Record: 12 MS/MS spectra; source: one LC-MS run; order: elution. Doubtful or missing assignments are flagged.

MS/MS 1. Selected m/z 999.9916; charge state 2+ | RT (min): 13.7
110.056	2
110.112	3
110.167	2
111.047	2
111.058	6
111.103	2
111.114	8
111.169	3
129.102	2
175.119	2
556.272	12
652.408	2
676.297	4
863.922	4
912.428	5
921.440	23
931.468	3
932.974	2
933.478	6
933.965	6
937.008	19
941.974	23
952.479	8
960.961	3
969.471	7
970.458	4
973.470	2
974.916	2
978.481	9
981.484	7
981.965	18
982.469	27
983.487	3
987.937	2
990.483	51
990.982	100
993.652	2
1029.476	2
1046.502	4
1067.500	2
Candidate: DRAGFEVRDVHPSHYGR isolated at M+1
Estimated probability: 0.80
Neutral mass: 1997.969 Da (M+1 peak)
What each peak is:
| m/z | ion |
|---|---|
| 175.119 | y1 |
| 676.297 | b6 |
| 863.922 | y15++ |
| 912.428 | b16++ |
| 931.468 | b8 |
| 932.974 | y16-H2O++ |
| 933.478 | y16-H2O++ 13C |
| 941.974 | y16++ |
| 952.479 | y8 |
| 990.483 | precursor-H2O++ |
| 990.982 | precursor-NH3++ |
| 1029.476 | b9-NH3 |
| 1046.502 | b9 |
| 1067.500 | y9 |

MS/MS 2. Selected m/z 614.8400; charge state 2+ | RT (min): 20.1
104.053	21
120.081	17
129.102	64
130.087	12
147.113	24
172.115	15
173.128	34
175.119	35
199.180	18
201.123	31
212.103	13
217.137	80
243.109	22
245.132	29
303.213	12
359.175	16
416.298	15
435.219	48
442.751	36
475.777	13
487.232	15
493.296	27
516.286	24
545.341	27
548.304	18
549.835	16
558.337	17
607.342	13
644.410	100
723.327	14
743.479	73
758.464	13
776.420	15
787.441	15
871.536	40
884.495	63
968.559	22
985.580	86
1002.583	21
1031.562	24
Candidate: no reliable match
Neutral mass: 1227.665 Da

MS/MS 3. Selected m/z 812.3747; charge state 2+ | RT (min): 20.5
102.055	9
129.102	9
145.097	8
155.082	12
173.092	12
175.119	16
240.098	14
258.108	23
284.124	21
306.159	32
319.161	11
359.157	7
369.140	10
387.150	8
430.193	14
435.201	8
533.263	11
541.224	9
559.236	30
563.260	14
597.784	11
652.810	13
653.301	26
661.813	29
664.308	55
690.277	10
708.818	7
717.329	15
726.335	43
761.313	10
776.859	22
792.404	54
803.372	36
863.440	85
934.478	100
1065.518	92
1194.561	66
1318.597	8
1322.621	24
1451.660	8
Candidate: ATEQEMAAKTQEMR
Estimated probability: 0.99
Modified residues: none
Theoretical neutral mass: 1622.7392 Da
Explained intensity: 97%
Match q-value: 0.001
Protein's organism: Akkermansia muciniphila
Neutral mass: 1622.735 Da
What each peak is:
| m/z | ion |
|---|---|
| 102.055 | imm(E) |
| 145.097 | a2 |
| 155.082 | b2-H2O |
| 173.092 | b2 |
| 175.119 | y1 |
| 240.098 | internal EQ-H2O |
| 258.108 | internal EQ |
| 284.124 | b3-H2O |
| 306.159 | y2 |
| 359.157 | internal TEQ |
| 369.140 | internal EQE-H2O |
| 387.150 | internal EQE |
| 430.193 | b4 |
| 435.201 | y3 |
| 533.263 | y9++ |
| 541.224 | b5-H2O |
| 559.236 | b5 |
| 563.260 | y4 |
| 597.784 | y10++ |
| 652.810 | y11-H2O++ |
| 653.301 | y11-NH3++ |
| 661.813 | y11++ |
| 664.308 | y5 |
| 690.277 | b6 |
| 717.329 | y12-H2O++ |
| 726.335 | y12++ |
| 761.313 | b7 |
| 776.859 | y13++ |
| 792.404 | y6 |
| 803.372 | precursor-H2O++ |
| 863.440 | y7 |
| 934.478 | y8 |
| 1065.518 | y9 |
| 1194.561 | y10 |
| 1318.597 | b12 |
| 1322.621 | y11 |
| 1451.660 | y12 |

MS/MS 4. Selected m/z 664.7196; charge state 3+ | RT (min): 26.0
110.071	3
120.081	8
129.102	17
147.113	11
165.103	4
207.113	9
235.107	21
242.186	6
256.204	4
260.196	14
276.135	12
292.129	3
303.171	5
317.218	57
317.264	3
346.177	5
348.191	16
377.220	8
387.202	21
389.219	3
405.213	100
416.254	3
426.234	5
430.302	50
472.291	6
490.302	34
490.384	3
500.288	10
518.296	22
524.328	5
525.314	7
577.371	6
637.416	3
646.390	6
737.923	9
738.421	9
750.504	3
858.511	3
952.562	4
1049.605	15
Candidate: FQLKPEAKPSDLIIHVR isolated at M+1
Estimated probability: 0.99
Modified residues: none
Theoretical neutral mass: 1990.1364 Da
Explained intensity: 18%
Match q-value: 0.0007
Protein's organism: Akkermansia muciniphila
Neutral mass: 1991.137 Da (M+1 peak)
What each peak is:
| m/z | ion |
|---|---|
| 110.071 | imm(H) |
| 120.081 | imm(F) |
| 276.135 | b2 |
| 389.219 | b3 |
| 500.288 | b4-NH3 |
| 524.328 | y4 |
| 525.314 | y9++ |
| 637.416 | y5 |
| 737.923 | y13++ |
| 738.421 | y13++ 13C |
| 750.504 | y6 |
| 858.511 | y15++ |
| 952.562 | y8 |
| 1049.605 | y9 |

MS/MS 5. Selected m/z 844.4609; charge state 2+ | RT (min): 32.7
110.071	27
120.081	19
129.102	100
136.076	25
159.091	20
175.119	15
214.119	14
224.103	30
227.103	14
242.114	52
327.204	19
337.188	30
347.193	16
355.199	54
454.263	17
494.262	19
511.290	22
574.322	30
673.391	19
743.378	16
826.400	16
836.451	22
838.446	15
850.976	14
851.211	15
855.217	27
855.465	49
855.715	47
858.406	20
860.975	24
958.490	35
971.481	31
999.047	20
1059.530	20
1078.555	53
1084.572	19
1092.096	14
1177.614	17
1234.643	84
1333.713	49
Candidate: (+26)-QSIVGVNQYVNLAEK
Estimated probability: 0.90
Modified residues: an acetaldehyde adduct on the N-terminus
Theoretical neutral mass: 1686.8941 Da
Explained intensity: 59%
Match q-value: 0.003
Protein's organism: Akkermansia muciniphila
Neutral mass: 1686.907 Da
What each peak is:
| m/z | ion |
|---|---|
| 129.102 | y1-H2O |
| 136.076 | imm(Y) |
| 214.119 | a2 |
| 224.103 | b2-H2O |
| 242.114 | b2 |
| 327.204 | a3 |
| 337.188 | b3-H2O |
| 347.193 | y3 |
| 355.199 | b3 |
| 454.263 | b4 |
| 494.262 | b5-NH3 |
| 511.290 | b5 |
| 574.322 | y5 |
| 673.391 | y6 |
| 836.451 | y7 |
| 1078.555 | y9 |
| 1177.614 | y10 |
| 1234.643 | y11 |
| 1333.713 | y12 |

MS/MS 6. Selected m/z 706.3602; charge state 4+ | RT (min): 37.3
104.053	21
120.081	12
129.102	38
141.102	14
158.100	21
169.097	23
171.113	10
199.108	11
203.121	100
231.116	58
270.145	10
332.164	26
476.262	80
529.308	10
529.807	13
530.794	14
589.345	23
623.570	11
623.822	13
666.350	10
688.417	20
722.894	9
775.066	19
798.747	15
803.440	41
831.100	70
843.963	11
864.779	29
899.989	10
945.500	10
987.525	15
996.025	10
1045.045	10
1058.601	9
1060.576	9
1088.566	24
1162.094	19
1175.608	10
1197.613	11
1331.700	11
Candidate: MVTPAFSDC(pam)INKLGVDEKDVIPFGR
Estimated probability: 0.70
Neutral mass: 2821.412 Da
What each peak is:
| m/z | ion |
|---|---|
| 104.053 | imm(M) |
| 120.081 | imm(F) |
| 141.102 | internal PA-CO |
| 169.097 | internal PA |
| 171.113 | internal LG |
| 199.108 | internal TP |
| 203.121 | a2 |
| 231.116 | b2 |
| 270.145 | internal TPA |
| 332.164 | b3 |
| 476.262 | y4 |
| 530.794 | y9++ |
| 589.345 | y5 |
| 623.570 | y22++++ |
| 623.822 | y22++++ 13C |
| 666.350 | y12++ |
| 688.417 | y6 |
| 722.894 | y13++ |
| 775.066 | y20+++ |
| 798.747 | y21+++ |
| 803.440 | y7 |
| 831.100 | y22+++ |
| 843.963 | y15++ |
| 864.779 | y23+++ |
| 987.525 | y17++ |
| 1045.045 | y18++ |
| 1060.576 | y9 |
| 1088.566 | y19++ |
| 1162.094 | y20++ |
| 1175.608 | y10 |
| 1197.613 | y21++ |
| 1331.700 | y12 |

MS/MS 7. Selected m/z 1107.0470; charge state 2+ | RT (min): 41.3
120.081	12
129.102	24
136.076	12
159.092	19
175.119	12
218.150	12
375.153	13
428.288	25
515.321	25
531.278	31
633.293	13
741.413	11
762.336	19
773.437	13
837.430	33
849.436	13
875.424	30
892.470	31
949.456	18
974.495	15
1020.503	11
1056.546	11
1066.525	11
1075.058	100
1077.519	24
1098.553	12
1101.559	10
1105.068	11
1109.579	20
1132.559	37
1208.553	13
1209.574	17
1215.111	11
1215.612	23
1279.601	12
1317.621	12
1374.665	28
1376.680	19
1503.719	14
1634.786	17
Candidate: GRTM(ox)YVIPFCMGPLDSPLAK isolated at M+1
Estimated probability: 0.75
Neutral mass: 2212.079 Da (M+1 peak)
What each peak is:
| m/z | ion |
|---|---|
| 120.081 | imm(F) |
| 129.102 | y1-H2O |
| 136.076 | imm(Y) |
| 218.150 | y2 |
| 428.288 | y4 |
| 515.321 | y5 |
| 773.437 | b7-CH4SO |
| 837.430 | b7 |

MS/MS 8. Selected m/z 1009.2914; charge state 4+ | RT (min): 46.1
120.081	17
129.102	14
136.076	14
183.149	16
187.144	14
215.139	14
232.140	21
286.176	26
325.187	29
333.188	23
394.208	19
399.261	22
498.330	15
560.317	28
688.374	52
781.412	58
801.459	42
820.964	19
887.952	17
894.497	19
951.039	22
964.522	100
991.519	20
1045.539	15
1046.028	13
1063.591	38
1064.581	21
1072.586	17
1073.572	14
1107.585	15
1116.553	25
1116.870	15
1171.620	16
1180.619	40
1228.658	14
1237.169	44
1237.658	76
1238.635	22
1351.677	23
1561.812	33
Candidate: TLALVGKNSKGELTLDFINESELPLNC(pam)VYIQNLTGR
Estimated probability: 0.75
Neutral mass: 4033.136 Da
What each peak is:
| m/z | ion |
|---|---|
| 120.081 | imm(F) |
| 136.076 | imm(Y) |
| 187.144 | a2 |
| 215.139 | b2 |
| 232.140 | y2 |
| 286.176 | b3 |
| 325.187 | internal PLN |
| 333.188 | y3 |
| 399.261 | b4 |
| 498.330 | b5 |
| 560.317 | y5 |
| 688.374 | y6 |
| 781.412 | y13++ |
| 801.459 | y7 |
| 820.964 | b16++ |
| 894.497 | b17++ |
| 951.039 | b18++ |
| 964.522 | y8 |
| 1063.591 | y9 |
| 1072.586 | b20++ |
| 1107.585 | b21-NH3++ |
| 1171.620 | b22-H2O++ |
| 1180.619 | b22++ |
| 1228.658 | b23-NH3++ |
| 1237.169 | b23++ |
| 1351.677 | y11 |
| 1561.812 | y13 |

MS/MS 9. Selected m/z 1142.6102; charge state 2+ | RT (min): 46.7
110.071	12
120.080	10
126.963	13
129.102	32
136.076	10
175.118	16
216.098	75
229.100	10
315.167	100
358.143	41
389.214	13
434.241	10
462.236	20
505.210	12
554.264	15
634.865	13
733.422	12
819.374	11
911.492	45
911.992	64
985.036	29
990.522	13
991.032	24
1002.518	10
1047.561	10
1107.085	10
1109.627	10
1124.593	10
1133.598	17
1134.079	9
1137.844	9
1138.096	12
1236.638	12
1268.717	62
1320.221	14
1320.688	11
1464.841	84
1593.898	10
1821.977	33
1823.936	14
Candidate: SQVFPMEPVPEEELAALLKR isolated at M+1
Estimated probability: 0.90
Modified residues: none
Theoretical neutral mass: 2282.1981 Da
Explained intensity: 72%
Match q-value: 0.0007
Protein's organism: Akkermansia muciniphila
Neutral mass: 2283.206 Da (M+1 peak)
What each peak is:
| m/z | ion |
|---|---|
| 120.080 | imm(F) |
| 175.118 | y1 |
| 216.098 | b2 |
| 229.100 | internal PM |
| 315.167 | b3 |
| 358.143 | internal PME |
| 434.241 | a4 |
| 462.236 | b4 |
| 505.210 | internal FPME |
| 554.264 | internal PMEPV |
| 634.865 | y11++ |
| 819.374 | b7 |
| 911.492 | y16++ |
| 911.992 | y16++ 13C |
| 985.036 | y17++ |
| 1133.598 | precursor-NH3++ |
| 1268.717 | y11 |
| 1464.841 | y13 |
| 1593.898 | y14 |
| 1821.977 | y16 |

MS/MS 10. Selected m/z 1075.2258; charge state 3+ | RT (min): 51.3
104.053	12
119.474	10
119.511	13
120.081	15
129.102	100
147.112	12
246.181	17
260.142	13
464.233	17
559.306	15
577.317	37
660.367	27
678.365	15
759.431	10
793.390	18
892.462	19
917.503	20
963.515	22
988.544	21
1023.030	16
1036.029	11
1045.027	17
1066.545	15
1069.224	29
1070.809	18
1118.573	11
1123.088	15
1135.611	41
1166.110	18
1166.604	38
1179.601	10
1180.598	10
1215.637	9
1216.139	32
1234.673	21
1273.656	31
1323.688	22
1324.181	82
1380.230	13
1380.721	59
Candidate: FGMKLTDVSSIFEN(deam)SGFKVFASAVSNGGVVK
Estimated probability: 0.65
Other possibilities: FGMKLTDVSSIFENSGFKVFASAVSNGGVVK isolated at M+1 (confidence 0.15)
Neutral mass: 3222.656 Da
What each peak is for the first candidate:
| m/z | ion |
|---|---|
| 104.053 | imm(M) |
| 120.081 | imm(F) |
| 129.102 | y1-H2O |
| 147.112 | y1 |
| 246.181 | y2 |
| 260.142 | internal MK |
| 464.233 | b4 |
| 559.306 | b5-H2O |
| 577.317 | b5 |
| 660.367 | y7 |
| 678.365 | b6 |
| 759.431 | y8 |
| 793.390 | b7 |
| 892.462 | b8 |
| 917.503 | y10 |
| 988.544 | y11 |
| 1023.030 | y20++ |
| 1036.029 | b19-H2O++ |
| 1045.027 | b19++ |
| 1066.545 | b10 |
| 1069.224 | precursor-H2O+++ |
| 1118.573 | b20++ |
| 1123.088 | y22++ |
| 1135.611 | y12 |
| 1166.604 | y23++ |
| 1179.601 | b11 |
| 1180.598 | b11 13C |
| 1216.139 | y24++ |
| 1234.673 | y13 |
| 1273.656 | y25++ |
| 1324.181 | y26++ |
| 1380.721 | y27++ |

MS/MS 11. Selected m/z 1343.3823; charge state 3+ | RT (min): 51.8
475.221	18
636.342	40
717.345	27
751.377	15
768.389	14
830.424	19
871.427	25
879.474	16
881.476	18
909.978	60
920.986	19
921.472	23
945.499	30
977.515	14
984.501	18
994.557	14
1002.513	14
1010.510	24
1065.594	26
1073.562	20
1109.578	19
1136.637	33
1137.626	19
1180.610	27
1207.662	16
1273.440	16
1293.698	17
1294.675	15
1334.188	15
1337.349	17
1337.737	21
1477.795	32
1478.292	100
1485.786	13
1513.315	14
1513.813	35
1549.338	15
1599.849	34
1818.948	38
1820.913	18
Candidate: LTMELELTAAPEGKEQVLLAAPEGELLAVMKDGTVGFR isolated at M+1
Estimated probability: 0.85
Modified residues: none
Theoretical neutral mass: 4026.1057 Da
Explained intensity: 70%
Protein's organism: Akkermansia muciniphila
Neutral mass: 4027.125 Da (M+1 peak)
What each peak is:
| m/z | ion |
|---|---|
| 475.221 | b4 |
| 636.342 | y6 |
| 717.345 | b6 |
| 751.377 | y7 |
| 830.424 | b7 |
| 871.427 | b16++ |
| 879.474 | y8 |
| 909.978 | y17++ |
| 920.986 | b17++ |
| 945.499 | y18++ |
| 977.515 | b18++ |
| 984.501 | b9-H2O |
| 1002.513 | b9 |
| 1010.510 | y9 |
| 1073.562 | b10 |
| 1109.578 | y10 |
| 1180.610 | y11 |
| 1207.662 | y23++ |
| 1293.698 | y12 |
| 1337.349 | precursor-NH3+++ |
| 1477.795 | y28++ |
| 1478.292 | y28++ 13C |
| 1513.315 | y29++ |
| 1513.813 | y29++ 13C |
| 1818.948 | y17 |

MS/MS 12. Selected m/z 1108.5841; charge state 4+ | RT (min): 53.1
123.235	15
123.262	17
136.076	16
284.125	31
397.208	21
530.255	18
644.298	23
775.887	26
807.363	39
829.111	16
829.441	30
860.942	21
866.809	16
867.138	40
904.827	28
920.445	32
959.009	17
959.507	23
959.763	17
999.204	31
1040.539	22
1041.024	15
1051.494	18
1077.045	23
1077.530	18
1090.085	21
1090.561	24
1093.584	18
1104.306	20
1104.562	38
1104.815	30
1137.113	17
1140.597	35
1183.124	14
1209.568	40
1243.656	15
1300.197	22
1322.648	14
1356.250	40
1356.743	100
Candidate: TLSVKAMAGTLHAQFARIQFTPDLLPADLLGTMIYNPEER isolated at M+2
Estimated probability: 0.55
Other possibilities: TLSVKAMAGTLHAQFARIQ(deam)FTPDLLPADLLGTMIYNPEER isolated at M+1 (confidence 0.15); TLSVKAMAGTLHAQ(deam)FARIQFTPDLLPADLLGTMIYNPEER isolated at M+1 (confidence 0.15)
Protein's organism: Akkermansia muciniphila
Neutral mass: 4430.307 Da (M+2 peak)
What each peak is for the first candidate:
| m/z | ion |
|---|---|
| 136.076 | imm(Y) |
| 284.125 | internal PAD |
| 397.208 | internal LPAD |
| 530.255 | y4 |
| 644.298 | y5 |
| 775.887 | y13++ |
| 807.363 | y6 |
| 829.111 | b23+++ |
| 829.441 | b23+++ 13C |
| 866.809 | b24+++ |
| 867.138 | b24+++ 13C |
| 920.445 | y7 |
| 1051.494 | y8 |
| 1137.113 | b21++ |
| 1209.568 | y10 |
| 1322.648 | y11 |
| 1356.250 | b25++ |
| 1356.743 | b25++ 13C |

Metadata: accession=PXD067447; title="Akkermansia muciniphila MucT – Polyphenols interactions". Sample organism: Akkermansia muciniphila ATCC BAA-835. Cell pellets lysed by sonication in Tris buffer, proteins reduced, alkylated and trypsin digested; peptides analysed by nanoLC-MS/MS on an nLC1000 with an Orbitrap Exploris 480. Experimental condition: strain: MucT (ATCC BAA-835); material: cells; medium: basal medium; treatment: vehicle control; time: 21 h. Digestion was done with trypsin. Run on Orbitrap Exploris 480, fragmented with HCD.